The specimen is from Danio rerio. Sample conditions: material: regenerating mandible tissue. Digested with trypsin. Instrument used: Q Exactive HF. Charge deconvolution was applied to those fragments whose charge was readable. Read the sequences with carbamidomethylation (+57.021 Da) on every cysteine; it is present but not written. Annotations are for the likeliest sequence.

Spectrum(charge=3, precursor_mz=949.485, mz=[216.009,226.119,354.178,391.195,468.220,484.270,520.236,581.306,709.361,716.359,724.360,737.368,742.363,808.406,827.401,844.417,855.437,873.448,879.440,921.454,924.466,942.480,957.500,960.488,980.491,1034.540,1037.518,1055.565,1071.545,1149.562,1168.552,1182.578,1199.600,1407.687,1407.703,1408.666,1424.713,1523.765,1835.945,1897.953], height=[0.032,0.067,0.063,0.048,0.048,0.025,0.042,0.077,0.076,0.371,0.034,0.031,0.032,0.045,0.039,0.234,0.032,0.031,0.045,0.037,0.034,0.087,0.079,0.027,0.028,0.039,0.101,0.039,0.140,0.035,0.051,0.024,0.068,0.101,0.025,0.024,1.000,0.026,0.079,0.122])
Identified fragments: y3+ +SER = 391.20, y4+ +E = 520.24, y6+ +PV = 716.36, y7+ +Q = 844.42, y8+ +I = 957.50, y9+ +N = 1071.55, y10+ +Q = 1199.60, y12+ +PQ = 1424.71, b8+ = 873.45, b9+ +S = 960.49, y10-NH3+ = 1182.58, y12-NH3+ = 1407.69, b7-H2O+ = 742.36, b9-H2O+ = 942.48, b10-H2O+ = 1055.57, int. PQ = 226.12, int. PQQ = 354.18, int. PQQN = 468.22, int. PQQNI = 581.31, int. PQQNIQ = 709.36
Possible identities:
#1 TTLSVEELSLYSVPQQNIQPVESER	very likely
Modifications: none | Share of listed intensity explained: 75% | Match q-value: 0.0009 | Protein match: MICOS complex subunit (apooa, A0AB13A9N2) | Residues: 32-56 | Species: Danio rerio | Neutral mass: 2845.433 Da | Residues the ladder does not order: T1-L8, L10-V13, P14-Q15, P20-V21, S23-R25